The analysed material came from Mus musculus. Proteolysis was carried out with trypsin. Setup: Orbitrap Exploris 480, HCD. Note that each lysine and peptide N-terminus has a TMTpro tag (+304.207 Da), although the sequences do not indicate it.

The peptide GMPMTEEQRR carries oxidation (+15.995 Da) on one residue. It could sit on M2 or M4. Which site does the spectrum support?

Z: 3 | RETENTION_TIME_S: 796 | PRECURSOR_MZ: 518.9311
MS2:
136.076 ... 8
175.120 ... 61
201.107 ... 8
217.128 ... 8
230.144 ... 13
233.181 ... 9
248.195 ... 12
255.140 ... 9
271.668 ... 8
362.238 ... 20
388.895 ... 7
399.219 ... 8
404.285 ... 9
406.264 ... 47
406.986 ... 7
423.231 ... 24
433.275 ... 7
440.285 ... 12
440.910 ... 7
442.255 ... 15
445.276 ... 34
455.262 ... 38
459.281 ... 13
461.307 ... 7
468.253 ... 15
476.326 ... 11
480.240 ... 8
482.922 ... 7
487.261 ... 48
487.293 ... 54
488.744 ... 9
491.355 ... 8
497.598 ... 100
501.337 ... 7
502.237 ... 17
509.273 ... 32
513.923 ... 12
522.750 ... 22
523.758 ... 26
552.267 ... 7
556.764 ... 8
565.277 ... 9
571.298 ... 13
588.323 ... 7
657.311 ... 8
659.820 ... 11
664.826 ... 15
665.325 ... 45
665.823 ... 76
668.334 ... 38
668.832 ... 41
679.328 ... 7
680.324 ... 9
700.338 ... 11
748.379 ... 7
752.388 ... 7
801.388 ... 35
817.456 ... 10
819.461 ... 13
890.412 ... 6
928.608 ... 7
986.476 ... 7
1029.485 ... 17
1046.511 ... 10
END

The position is M2, as in GM(ox)PMTEEQRR. When tested against b2 at 509.273, y8++ at 523.758 and y8 at 1046.511, the placement at M2 holds and the placement at M4 does not.

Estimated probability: 99%
Peak assignments:
175.120: y1
459.281: y3
230.144: y3++
588.323: y4
1046.511: y8
523.758: y8++
362.238: b1
509.273: b2
442.255: y3-NH3
571.298: y4-NH3
700.338: y5-NH3
801.388: y6-NH3
1029.485: y8-NH3
445.276: b2-CH4SO
497.598: prec-CH4SO+++